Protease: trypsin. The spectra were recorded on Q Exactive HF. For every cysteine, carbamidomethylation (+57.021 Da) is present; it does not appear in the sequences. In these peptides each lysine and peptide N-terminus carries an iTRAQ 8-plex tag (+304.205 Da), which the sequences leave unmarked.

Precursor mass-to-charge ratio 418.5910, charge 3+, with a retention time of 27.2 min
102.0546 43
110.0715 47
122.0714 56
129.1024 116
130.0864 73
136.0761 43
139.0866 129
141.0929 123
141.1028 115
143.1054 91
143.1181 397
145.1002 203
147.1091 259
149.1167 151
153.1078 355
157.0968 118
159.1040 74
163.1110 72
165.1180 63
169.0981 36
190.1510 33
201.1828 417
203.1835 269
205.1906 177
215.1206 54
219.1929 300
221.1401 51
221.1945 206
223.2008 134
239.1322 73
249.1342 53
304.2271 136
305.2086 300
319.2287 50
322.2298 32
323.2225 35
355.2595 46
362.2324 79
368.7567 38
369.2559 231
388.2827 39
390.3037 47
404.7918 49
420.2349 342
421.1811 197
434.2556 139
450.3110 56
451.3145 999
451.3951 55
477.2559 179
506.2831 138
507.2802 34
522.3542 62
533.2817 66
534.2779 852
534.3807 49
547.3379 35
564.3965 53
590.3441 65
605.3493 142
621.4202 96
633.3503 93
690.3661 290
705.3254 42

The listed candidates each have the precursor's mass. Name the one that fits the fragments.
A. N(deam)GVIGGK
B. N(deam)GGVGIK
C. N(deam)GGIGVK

B, N(deam)GGVGIK. The matched b and y ions number 3 for A, 8 for B and 4 for C.

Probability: 0.99
Explained peaks:
whole tag 305.21
b1 420.23
y1 451.31
b2 477.26
a3 506.28
b3 534.28
y2 564.40
a4 605.35
y3 621.42
b4 633.35
b5 690.37